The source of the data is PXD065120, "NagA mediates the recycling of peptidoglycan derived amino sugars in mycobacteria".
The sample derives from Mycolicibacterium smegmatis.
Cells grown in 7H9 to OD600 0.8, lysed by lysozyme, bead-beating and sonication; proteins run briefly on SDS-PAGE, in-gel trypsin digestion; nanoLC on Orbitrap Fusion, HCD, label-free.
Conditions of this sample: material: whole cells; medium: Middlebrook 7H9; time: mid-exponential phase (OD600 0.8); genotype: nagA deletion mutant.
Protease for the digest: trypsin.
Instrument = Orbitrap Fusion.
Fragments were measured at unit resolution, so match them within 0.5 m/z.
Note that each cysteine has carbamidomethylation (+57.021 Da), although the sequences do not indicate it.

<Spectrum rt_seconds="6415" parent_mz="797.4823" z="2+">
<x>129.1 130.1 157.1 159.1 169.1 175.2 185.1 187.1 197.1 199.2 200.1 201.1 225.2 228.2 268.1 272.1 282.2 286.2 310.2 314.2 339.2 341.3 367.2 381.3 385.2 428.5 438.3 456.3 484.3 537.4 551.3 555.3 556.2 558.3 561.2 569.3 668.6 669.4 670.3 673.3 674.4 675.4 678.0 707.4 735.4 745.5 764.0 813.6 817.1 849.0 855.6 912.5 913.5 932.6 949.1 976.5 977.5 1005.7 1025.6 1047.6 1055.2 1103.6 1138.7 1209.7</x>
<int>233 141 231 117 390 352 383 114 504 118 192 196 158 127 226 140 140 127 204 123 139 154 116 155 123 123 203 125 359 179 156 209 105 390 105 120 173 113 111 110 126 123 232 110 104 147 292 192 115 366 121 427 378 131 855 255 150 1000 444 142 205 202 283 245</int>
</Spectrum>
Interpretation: ALTVALLDEIAPLVR
Confidence: 99%
Mods: none
Precursor mass error: -0.1 ppm
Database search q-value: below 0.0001
Protein match: Uracil phosphoribosyltransferase (MSMEI_3391, I7GBF1)
Observed mass: 1592.950 Da
Labelled peaks: y9 1025.6; y8 912.5; b2 185.1; y4 484.3; y1 175.2; y10 1138.7; y11 1209.7; a2 or y1-H2O 157.1; b3-H2O 268.1; y5 555.3; b5-H2O 438.3; y5-H2O 537.4; y6 668.6; b6-H2O 551.3; b3 286.2; b5 456.3; b4 385.2; b6 569.3; b4-H2O 367.2